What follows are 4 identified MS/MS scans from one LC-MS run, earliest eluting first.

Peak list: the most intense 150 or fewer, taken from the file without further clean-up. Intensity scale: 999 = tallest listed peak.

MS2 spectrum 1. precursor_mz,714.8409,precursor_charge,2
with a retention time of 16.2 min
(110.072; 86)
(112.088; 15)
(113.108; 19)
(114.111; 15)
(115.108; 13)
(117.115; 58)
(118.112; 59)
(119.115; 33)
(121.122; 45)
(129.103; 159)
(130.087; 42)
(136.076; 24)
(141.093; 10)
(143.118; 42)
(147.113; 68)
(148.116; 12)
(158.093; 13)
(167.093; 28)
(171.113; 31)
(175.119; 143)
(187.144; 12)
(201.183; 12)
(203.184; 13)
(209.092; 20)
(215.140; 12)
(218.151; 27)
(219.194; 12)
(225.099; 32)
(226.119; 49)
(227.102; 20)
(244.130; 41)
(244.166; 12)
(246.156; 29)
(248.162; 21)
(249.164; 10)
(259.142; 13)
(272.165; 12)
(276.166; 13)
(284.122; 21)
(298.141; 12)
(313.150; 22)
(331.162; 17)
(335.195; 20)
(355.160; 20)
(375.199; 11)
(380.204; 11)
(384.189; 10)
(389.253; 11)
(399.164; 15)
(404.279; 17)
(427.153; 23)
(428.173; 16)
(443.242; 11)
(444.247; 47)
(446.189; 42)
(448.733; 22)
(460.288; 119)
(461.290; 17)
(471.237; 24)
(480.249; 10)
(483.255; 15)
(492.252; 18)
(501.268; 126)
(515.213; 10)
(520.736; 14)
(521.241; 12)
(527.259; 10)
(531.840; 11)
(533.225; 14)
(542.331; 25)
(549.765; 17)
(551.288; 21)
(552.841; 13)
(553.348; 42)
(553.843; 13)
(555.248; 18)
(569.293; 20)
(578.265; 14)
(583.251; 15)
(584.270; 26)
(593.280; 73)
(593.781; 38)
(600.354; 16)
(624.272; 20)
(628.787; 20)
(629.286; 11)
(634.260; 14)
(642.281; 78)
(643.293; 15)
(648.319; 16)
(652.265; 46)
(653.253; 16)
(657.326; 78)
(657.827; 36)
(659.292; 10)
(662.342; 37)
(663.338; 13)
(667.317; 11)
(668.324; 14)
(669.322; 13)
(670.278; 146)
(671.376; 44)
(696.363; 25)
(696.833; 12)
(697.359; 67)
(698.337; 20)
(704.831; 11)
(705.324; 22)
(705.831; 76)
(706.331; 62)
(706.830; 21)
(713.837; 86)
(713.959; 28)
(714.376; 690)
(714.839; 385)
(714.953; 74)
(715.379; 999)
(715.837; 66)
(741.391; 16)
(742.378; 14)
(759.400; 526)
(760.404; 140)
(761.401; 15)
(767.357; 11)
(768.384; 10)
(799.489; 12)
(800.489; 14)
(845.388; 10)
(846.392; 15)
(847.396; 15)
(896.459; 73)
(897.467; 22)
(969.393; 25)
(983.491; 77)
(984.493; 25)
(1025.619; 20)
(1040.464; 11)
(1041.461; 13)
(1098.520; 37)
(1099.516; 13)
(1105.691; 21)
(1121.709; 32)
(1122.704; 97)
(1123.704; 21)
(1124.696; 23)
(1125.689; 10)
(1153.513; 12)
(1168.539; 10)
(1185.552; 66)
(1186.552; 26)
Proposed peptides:
1. DKSDSHPSDALTR (confidence 0.99)
Modified residues: none | Precursor error: +2.2 ppm | From protein: Very long-chain specific acyl-CoA dehydrogenase, mitochondrial (ACADVL, P49748)
Peak assignments:
m/z 110.07: imm H
m/z 112.09: imm R-NH3
m/z 158.09: y1-NH3
m/z 175.12: y1
m/z 187.14: int(LT-CO)
m/z 215.14: int(LT)
m/z 225.10: int(SH)
m/z 226.12: b2-H2O
m/z 227.10: b2-NH3
m/z 244.13: b2
m/z 259.14: y2-NH3
m/z 276.17: y2
m/z 313.15: b3-H2O
m/z 331.16: b3
m/z 380.20: y7++
m/z 389.25: y3
m/z 446.19: b4
m/z 448.73: y8++
m/z 460.29: y4
m/z 461.29: y4 13C
m/z 492.25: y9++
m/z 515.21: b5-H2O
m/z 533.23: b5
m/z 549.77: y10++
m/z 584.27: y11-H2O++
m/z 593.28: y11++
m/z 593.78: y11++ 13C
m/z 642.28: a6
m/z 648.32: y12-H2O++
m/z 652.27: b6-H2O
m/z 653.25: b6-NH3
m/z 657.33: y12++
m/z 657.83: y12++ 13C
m/z 662.34: y6
m/z 670.28: b6
m/z 705.83: p-H2O++
m/z 706.33: p-H2O++ 13C
m/z 706.83: p-H2O++ 13C2
m/z 714.84: p++
m/z 741.39: y7-H2O
m/z 742.38: y7-NH3
m/z 759.40: y7
m/z 760.40: y7 13C
m/z 761.40: y7 13C2
m/z 896.46: y8
m/z 897.47: y8 13C
m/z 969.39: b9
m/z 983.49: y9
m/z 984.49: y9 13C
m/z 1098.52: y10
m/z 1099.52: y10 13C
m/z 1153.51: b11
m/z 1185.55: y11
m/z 1186.55: y11 13C

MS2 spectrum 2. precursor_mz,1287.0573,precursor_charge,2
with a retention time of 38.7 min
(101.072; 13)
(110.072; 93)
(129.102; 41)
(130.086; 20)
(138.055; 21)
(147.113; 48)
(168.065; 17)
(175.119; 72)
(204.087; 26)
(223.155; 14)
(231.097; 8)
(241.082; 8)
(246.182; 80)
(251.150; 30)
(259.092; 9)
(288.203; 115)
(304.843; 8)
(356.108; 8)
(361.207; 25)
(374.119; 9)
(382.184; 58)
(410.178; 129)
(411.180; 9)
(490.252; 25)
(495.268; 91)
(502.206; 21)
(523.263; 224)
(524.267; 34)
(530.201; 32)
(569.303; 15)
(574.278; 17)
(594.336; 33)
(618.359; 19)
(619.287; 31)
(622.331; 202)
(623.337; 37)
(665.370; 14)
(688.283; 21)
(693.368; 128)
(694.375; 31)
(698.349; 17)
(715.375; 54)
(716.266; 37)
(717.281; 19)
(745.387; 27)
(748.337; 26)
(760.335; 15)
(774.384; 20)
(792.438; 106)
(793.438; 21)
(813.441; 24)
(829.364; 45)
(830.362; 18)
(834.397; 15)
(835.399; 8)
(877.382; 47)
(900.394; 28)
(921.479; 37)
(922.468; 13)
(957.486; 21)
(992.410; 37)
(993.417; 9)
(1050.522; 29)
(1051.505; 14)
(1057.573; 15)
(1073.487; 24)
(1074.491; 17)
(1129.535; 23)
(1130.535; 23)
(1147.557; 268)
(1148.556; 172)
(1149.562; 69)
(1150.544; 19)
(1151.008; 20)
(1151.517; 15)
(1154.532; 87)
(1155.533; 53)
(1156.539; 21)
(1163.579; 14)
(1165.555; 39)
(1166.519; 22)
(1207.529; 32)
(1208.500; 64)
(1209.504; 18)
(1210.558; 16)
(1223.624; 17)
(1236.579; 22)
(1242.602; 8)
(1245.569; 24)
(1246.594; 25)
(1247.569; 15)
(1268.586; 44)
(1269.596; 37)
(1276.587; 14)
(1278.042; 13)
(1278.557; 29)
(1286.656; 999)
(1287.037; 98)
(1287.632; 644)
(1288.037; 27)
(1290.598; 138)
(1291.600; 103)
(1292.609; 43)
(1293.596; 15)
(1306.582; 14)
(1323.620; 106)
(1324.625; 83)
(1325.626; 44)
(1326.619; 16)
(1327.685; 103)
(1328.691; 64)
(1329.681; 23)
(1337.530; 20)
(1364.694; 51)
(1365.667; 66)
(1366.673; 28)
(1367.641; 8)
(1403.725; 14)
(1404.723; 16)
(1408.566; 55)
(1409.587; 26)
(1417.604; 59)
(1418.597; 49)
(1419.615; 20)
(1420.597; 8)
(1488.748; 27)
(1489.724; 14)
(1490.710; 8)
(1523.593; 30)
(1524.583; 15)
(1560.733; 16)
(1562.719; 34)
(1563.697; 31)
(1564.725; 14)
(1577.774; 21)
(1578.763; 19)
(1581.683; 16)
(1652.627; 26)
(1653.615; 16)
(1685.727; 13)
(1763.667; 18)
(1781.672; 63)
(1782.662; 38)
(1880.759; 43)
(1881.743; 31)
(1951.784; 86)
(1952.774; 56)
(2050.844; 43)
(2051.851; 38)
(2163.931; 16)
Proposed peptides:
1. SGQHLVAVEEDAESEDEEEEDVK (confidence 0.99)
Modified residues: none | Precursor error: +2.5 ppm | From protein: Nucleophosmin (NPM1, P06748)
Peak assignments:
m/z 101.07: imm Q
m/z 110.07: imm H
m/z 129.10: y1-H2O
m/z 130.09: y1-NH3
m/z 147.11: y1
m/z 223.16: int(HL-CO)
m/z 231.10: int(EE-CO)
m/z 241.08: int(EE-H2O)
m/z 246.18: y2
m/z 251.15: int(HL)
m/z 259.09: int(EE)
m/z 356.11: int(EED-H2O)
m/z 361.21: y3
m/z 374.12: int(EED)
m/z 382.18: a4
m/z 410.18: b4
m/z 411.18: b4 13C
m/z 490.25: y4
m/z 495.27: a5
m/z 523.26: b5
m/z 524.27: b5 13C
m/z 574.28: b11-H2O++
m/z 594.34: a6
m/z 619.29: y5
m/z 622.33: b6
m/z 623.34: b6 13C
m/z 665.37: a7
m/z 693.37: b7
m/z 694.38: b7 13C
m/z 748.34: y6
m/z 792.44: b8
m/z 793.44: b8 13C
m/z 877.38: y7
m/z 921.48: b9
m/z 992.41: y8
m/z 993.42: y8 13C
m/z 1050.52: b10
m/z 1151.01: y20++
m/z 1151.52: y20++ 13C
m/z 1165.56: b11
m/z 1236.58: b12
m/z 1278.04: p-H2O++
m/z 1278.56: p-NH3++
m/z 1337.53: y11
m/z 1408.57: y12
m/z 1523.59: y13
m/z 1524.58: y13 13C
m/z 1563.70: b15-H2O
m/z 1581.68: b15
m/z 1652.63: y14
m/z 1763.67: y15-H2O
m/z 1781.67: y15
m/z 1782.66: y15 13C
m/z 1880.76: y16
m/z 1951.78: y17
m/z 1952.77: y17 13C
m/z 2050.84: y18
m/z 2051.85: y18 13C
m/z 2163.93: y19

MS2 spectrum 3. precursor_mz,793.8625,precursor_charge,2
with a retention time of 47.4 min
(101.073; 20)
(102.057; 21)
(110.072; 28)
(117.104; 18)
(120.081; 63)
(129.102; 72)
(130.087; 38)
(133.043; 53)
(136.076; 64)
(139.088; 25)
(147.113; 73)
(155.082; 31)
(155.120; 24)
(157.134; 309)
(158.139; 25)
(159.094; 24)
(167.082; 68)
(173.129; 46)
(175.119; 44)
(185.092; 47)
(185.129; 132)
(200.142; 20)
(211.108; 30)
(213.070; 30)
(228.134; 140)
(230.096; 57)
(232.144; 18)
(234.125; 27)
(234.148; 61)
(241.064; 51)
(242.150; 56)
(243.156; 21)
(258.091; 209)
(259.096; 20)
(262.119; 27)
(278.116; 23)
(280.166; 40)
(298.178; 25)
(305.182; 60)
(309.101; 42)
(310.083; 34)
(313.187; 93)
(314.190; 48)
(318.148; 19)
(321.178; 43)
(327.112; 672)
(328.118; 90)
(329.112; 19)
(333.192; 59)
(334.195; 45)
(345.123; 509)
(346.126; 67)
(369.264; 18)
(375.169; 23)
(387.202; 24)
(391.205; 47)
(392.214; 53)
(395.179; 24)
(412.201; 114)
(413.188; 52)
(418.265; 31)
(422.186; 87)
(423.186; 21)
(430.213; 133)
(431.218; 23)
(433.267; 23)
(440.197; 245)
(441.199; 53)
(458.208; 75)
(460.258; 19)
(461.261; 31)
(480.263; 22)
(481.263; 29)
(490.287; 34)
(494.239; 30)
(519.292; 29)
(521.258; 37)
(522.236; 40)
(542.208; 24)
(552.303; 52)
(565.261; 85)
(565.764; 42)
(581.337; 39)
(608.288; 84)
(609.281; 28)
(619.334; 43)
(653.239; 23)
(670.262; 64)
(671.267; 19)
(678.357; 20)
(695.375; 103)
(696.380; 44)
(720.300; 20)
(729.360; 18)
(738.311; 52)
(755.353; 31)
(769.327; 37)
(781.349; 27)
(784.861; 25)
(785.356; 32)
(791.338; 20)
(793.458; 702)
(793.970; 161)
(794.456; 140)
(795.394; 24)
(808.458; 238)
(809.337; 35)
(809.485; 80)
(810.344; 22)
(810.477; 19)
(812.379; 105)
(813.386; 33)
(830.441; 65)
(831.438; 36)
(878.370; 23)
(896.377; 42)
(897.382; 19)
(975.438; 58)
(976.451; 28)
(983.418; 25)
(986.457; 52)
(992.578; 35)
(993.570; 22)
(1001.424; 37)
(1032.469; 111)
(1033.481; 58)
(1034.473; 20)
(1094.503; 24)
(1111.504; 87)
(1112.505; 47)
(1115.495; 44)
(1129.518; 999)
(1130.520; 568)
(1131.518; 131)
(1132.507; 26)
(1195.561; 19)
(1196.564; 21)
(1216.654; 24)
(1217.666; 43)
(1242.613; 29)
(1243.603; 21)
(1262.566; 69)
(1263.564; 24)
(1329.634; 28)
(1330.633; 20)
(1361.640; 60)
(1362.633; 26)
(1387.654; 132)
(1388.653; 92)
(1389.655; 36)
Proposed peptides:
1. C(cam)PSIPGYGFSEASSK (confidence 0.99)
Modified residues: carbamidomethylation on C1 | Precursor error: +1.4 ppm | From protein: Epoxide hydrolase 1 (EPHX1, P07099)
Peak assignments:
m/z 120.08: imm F
m/z 129.10: y1-H2O
m/z 130.09: y1-NH3
m/z 133.04: a1
m/z 136.08: imm Y
m/z 147.11: y1
m/z 155.08: int(PG)
m/z 167.08: int(PS-H2O)
m/z 185.09: int(PS)
m/z 230.10: a2
m/z 234.15: y2
m/z 258.09: b2
m/z 259.10: b2 13C
m/z 278.12: int(GYG)
m/z 280.17: int(PSI-H2O)
m/z 298.18: int(PSI)
m/z 321.18: y3
m/z 327.11: b3-H2O
m/z 328.12: b3-H2O 13C
m/z 345.12: b3
m/z 346.13: b3 13C
m/z 375.17: int(PGYG)
m/z 392.21: y4
m/z 430.21: a4
m/z 431.22: a4 13C
m/z 440.20: b4-H2O
m/z 441.20: b4-H2O 13C
m/z 458.21: b4
m/z 521.26: y5
m/z 522.24: int(PGYGF)
m/z 565.26: y11++
m/z 565.76: y11++ 13C
m/z 608.29: y6
m/z 755.35: y7
m/z 784.86: p-H2O++
m/z 785.36: p-NH3++
m/z 812.38: y8
m/z 813.39: y8 13C
m/z 975.44: y9
m/z 1032.47: y10
m/z 1111.50: y11-H2O
m/z 1112.51: y11-H2O 13C
m/z 1129.52: y11
m/z 1130.52: y11 13C
m/z 1131.52: y11 13C2
m/z 1242.61: y12
m/z 1329.63: y13
m/z 1330.63: y13 13C

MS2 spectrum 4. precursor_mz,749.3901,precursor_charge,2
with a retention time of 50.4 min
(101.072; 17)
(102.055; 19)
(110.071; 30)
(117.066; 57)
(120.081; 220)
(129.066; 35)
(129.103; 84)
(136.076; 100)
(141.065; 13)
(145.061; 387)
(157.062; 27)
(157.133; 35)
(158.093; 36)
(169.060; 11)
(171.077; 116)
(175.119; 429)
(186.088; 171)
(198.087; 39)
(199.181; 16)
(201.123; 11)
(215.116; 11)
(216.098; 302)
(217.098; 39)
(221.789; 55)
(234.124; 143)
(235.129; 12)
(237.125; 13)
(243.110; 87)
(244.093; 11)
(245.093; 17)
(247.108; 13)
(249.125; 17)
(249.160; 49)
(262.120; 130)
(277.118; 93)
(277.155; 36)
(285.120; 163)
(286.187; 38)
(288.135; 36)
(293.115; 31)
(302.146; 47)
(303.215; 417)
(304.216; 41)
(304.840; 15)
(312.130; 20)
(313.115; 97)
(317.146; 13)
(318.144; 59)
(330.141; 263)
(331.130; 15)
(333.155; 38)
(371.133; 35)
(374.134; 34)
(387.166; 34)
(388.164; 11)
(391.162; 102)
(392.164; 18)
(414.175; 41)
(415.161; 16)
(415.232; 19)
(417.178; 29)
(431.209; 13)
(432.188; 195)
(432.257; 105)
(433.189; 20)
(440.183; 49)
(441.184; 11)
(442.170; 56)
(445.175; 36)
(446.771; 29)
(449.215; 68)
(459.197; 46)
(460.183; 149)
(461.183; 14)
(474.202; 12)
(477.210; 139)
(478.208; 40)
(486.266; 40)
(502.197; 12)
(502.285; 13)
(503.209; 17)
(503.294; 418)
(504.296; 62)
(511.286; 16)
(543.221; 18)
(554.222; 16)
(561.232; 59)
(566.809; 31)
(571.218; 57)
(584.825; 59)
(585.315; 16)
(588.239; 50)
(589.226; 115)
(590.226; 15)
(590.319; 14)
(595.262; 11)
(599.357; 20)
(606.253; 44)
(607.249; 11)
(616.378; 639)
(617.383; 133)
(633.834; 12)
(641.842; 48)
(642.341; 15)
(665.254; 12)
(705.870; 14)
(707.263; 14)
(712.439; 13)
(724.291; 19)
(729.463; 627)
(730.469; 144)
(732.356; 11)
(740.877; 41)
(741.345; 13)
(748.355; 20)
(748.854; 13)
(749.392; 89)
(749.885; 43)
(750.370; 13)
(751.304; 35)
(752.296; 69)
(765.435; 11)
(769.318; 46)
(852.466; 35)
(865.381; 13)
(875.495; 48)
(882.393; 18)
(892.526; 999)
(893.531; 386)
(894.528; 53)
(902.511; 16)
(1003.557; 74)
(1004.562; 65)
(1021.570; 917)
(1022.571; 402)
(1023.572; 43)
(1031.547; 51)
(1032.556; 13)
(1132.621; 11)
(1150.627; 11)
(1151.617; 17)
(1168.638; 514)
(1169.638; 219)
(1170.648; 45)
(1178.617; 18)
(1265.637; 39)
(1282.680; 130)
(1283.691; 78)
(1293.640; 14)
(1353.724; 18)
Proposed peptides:
1. SGANFEYIIAEKR (confidence 0.99)
Modified residues: none | Precursor error: +2.2 ppm | From protein: Enoyl-CoA hydratase, mitochondrial (ECHS1, P30084)
Peak assignments:
m/z 101.07: int(GA-CO)
m/z 102.06: imm E
m/z 117.07: a2
m/z 120.08: imm F
m/z 129.07: int(GA)
m/z 136.08: imm Y
m/z 145.06: b2
m/z 158.09: y1-NH3
m/z 175.12: y1
m/z 186.09: int(AN)
m/z 198.09: b3-H2O
m/z 216.10: b3
m/z 234.12: int(NF-CO)
m/z 235.13: int(NF-CO) 13C
m/z 243.11: int(GAN)
m/z 249.13: int(FE-CO)
m/z 249.16: int(YI-CO)
m/z 262.12: int(NF)
m/z 277.12: int(FE)
m/z 277.16: int(YI)
m/z 286.19: y2-NH3
m/z 293.12: int(EY)
m/z 302.15: a4
m/z 303.22: y2
m/z 304.22: y2 13C
m/z 312.13: b4-H2O
m/z 313.12: b4-NH3
m/z 330.14: b4
m/z 333.16: int(ANF)
m/z 391.16: int(NFE)
m/z 392.16: int(NFE) 13C
m/z 415.23: y3-NH3
m/z 432.26: y3
m/z 440.18: int(FEY)
m/z 441.18: int(FEY) 13C
m/z 446.77: y7++
m/z 449.22: a5
m/z 459.20: b5-H2O
m/z 460.18: b5-NH3
m/z 461.18: b5-NH3 13C
m/z 477.21: b5
m/z 486.27: y4-NH3
m/z 502.29: y8-H2O++
m/z 503.29: y4
m/z 504.30: y4 13C
m/z 511.29: y8++
m/z 554.22: int(NFEY)
m/z 584.83: y9++
m/z 588.24: b6-H2O
m/z 589.23: b6-NH3
m/z 590.23: b6-NH3 13C
m/z 599.36: y5-NH3
m/z 606.25: b6
m/z 616.38: y5
m/z 617.38: y5 13C
m/z 641.84: y10++
m/z 642.34: y10++ 13C
m/z 705.87: y12++
m/z 712.44: y6-NH3
m/z 729.46: y6
m/z 730.47: y6 13C
m/z 740.88: p-NH3++
m/z 749.39: p++
m/z 751.30: b7-H2O
m/z 752.30: b7-NH3
m/z 769.32: b7
m/z 865.38: b8-NH3
m/z 875.50: y7-NH3
m/z 882.39: b8
m/z 892.53: y7
m/z 893.53: y7 13C
m/z 894.53: y7 13C2
m/z 1003.56: y8-H2O
m/z 1004.56: y8-H2O 13C
m/z 1021.57: y8
m/z 1022.57: y8 13C
m/z 1023.57: y8 13C2
m/z 1150.63: y9-H2O
m/z 1151.62: y9-NH3
m/z 1168.64: y9
m/z 1169.64: y9 13C
m/z 1170.65: y9 13C2
m/z 1282.68: y10
m/z 1283.69: y10 13C
m/z 1353.72: y11

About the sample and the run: Sample species: Homo sapiens. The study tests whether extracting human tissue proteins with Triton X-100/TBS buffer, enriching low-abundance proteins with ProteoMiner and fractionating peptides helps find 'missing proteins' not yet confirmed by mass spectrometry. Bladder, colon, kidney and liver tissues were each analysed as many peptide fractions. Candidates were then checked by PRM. The sample: material: liver tissue; method: LC-MS/MS, Q Exactive HF. Spectra were acquired by HCD fragmentation.